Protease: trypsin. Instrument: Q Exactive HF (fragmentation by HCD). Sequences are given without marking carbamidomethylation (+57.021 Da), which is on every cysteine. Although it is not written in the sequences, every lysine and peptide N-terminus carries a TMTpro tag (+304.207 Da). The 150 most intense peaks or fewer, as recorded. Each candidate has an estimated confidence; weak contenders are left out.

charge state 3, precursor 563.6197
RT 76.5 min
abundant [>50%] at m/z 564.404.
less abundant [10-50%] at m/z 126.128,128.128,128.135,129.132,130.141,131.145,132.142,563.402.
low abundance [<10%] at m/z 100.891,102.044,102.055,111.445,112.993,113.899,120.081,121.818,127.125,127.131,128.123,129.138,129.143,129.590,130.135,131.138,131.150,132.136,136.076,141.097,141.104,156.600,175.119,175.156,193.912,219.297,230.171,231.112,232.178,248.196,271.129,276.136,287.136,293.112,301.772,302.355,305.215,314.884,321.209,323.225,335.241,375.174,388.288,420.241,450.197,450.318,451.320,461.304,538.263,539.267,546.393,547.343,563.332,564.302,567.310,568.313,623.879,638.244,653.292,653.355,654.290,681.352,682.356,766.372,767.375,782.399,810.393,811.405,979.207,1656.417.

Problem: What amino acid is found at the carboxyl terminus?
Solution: R = arginine.

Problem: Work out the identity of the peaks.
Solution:
- y1 +R, 175.119
- y4 +AYE, 538.263
- y5 +D, 653.292
- y6 +L, 766.372
- b1 +D, 420.241
- b2 +F, 567.310
- b3 +N, 681.352
- b4 +E, 810.393
- y2-NH3, 287.136
- y3-NH3, 450.197
- y6-NH3 2+, 375.174
- a3, 653.355
- a4, 782.399
- immonium E, 102.055
- immonium F, 120.081
- immonium Y, 136.076
- tag ion, 305.215
- reporter ion, 126.128
- reporter ion, 127.125
- reporter ion, 127.131
- reporter ion, 128.123
- reporter ion, 128.128
- reporter ion, 128.135
- reporter ion, 129.132
- reporter ion, 129.138
- reporter ion, 129.143
- reporter ion, 130.135
- reporter ion, 130.141
- reporter ion, 131.138
- reporter ion, 131.145
- reporter ion, 131.150
- reporter ion, 132.136
- reporter ion, 132.142
- y4 iso1, 539.267
- b2 iso1, 568.313
- y5 iso1, 654.290
- b3 iso1, 682.356
- y6 iso1, 767.375

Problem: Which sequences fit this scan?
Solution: DFNEILDAYER (confidence 99%)

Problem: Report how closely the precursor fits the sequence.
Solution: Using the theoretical m/z of 563.6199, one obtains an error of -0.3 ppm.

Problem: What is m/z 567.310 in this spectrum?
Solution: m/z 567.310 is assigned as b2, that is, the first 2 residues (DF), charge 1+.

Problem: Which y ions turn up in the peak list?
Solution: y1, y4, y5 and y6.

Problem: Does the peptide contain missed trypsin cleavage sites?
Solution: Zero.